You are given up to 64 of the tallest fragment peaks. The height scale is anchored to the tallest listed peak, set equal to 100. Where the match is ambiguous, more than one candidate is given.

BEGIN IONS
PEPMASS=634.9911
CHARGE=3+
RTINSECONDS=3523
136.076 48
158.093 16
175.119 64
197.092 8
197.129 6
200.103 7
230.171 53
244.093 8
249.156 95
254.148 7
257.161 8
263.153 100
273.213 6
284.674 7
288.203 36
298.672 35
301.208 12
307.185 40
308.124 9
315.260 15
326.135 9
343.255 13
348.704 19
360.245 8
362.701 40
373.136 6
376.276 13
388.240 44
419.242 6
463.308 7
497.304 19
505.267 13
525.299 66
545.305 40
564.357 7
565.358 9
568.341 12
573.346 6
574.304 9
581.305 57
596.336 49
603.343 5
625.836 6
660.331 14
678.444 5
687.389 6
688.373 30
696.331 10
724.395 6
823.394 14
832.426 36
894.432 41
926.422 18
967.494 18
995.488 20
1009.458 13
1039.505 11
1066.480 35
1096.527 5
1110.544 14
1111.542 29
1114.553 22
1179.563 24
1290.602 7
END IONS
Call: (tmt)-ASHAQLGDAYDQEIR
ID confidence: high, 99%
Modifications: a TMT 6/10/11-plex tag on the N-terminus
Chemical formula: C78[13C]4H128N23[15N]O28
Error: +4.2 ppm
Explained intensity: 60%
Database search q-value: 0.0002
Measured neutral mass: 1901.951 Da
Residues whose order the peaks leave open: Q12-E13
Fragment annotation:
175.119 → y1 +R
288.203 → y2 +I
545.305 → y4 +QE
660.331 → y5 +D
823.394 → y6 +Y
894.432 → y7 +A
1009.458 → y8 +D
1066.480 → y9 +G
1179.563 → y10 +L
301.208 → b1 +(tmt)-A
388.240 → b2 +S
525.299 → b3 +H
263.153 → b3^2
596.336 → b4 +A
298.672 → b4^2
724.395 → b5 +Q
362.701 → b5^2
419.242 → b6^2 +L
505.267 → b8^2 +GD
158.093 → y1-17
1290.602 → y11-17
254.148 → b3-18^2
273.213 → a1
360.245 → a2
497.304 → a3
568.341 → a4
200.103 → int. AQ
244.093 → int. DQ
373.136 → int. DQE
136.076 → immonium Y
230.171 → whole tag

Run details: The sample originates from Mus musculus. Sample details: material: spinal cord, Triton X-100 insoluble fraction; extract: 0.5% Triton X-100 insoluble fraction. enzyme=trypsin. These spectra were measured on Orbitrap Fusion Lumos.